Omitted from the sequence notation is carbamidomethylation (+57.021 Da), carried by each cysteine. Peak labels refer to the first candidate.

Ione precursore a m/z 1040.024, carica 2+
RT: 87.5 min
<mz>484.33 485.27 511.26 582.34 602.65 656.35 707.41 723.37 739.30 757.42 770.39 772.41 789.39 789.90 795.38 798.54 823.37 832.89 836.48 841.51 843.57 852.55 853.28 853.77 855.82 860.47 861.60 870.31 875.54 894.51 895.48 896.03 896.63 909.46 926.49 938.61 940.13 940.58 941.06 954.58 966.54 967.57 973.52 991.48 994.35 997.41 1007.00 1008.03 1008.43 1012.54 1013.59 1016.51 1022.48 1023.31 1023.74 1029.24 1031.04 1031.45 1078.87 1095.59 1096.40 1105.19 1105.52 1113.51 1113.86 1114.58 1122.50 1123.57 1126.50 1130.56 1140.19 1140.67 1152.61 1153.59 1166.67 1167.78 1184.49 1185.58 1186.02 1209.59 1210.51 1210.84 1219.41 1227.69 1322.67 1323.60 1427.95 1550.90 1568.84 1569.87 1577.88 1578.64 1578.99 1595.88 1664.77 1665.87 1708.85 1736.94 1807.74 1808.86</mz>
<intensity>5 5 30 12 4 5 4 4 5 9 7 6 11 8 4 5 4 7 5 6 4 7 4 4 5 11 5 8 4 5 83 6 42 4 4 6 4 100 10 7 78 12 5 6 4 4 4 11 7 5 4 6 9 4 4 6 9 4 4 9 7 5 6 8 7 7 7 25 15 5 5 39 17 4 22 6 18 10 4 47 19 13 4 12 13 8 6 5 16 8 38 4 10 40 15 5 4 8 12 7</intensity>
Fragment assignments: {"511.26": "y5", "582.34": "y6", "798.54": "y8", "895.48": "y9", "966.54": "y10", "1152.61": "y11", "1209.59": "y12", "1322.67": "y13", "1577.88": "y16", "789.39": "y16²⁺", "1664.77": "y17", "832.89": "y17²⁺", "757.42": "b8", "870.31": "b9", "1113.51": "b11", "1184.49": "b12", "1568.84": "b16", "1736.94": "b18", "1807.74": "b19", "484.33": "b5-H2O", "739.30": "b8-H2O", "852.55": "b9-H2O", "909.46": "b10-H2O", "1095.59": "b11-H2O", "1166.67": "b12-H2O", "1708.85": "a18", "1031.04": "prec-H2O²⁺", "967.57": "y10 iso1", "1096.40": "b11-H2O iso1", "1153.59": "y11 iso1", "1167.78": "b12-H2O iso1", "1185.58": "b12 iso1", "1210.51": "y12 iso1", "1323.60": "y13 iso1", "1569.87": "b16 iso1", "1808.86": "b19 iso1"}
Candidate peptides:
1) VESVSPSALGWAPSEAPAAPR | 99%
Modified residues: none
Formula: C92H143N25O30
Calculated monoisotopic mass: 2078.0433 Da
Cleavages seen: 12 of 20
Order not fixed by the main ion series: V1-V4, P6-A8, S14-E15, P17-A18, P20-R21

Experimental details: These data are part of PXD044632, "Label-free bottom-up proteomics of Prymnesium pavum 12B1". Taxon: Prymnesium parvum. Sample details: strain: 12B1; material: lyophilized cell pellet; extract: tryptic peptides (urea/SDS lysate). Digestion of the proteins employed trypsin. Acquisition details: instrument Orbitrap Fusion, fragmentation CID. Fragment m/z values are accurate only to about 0.5.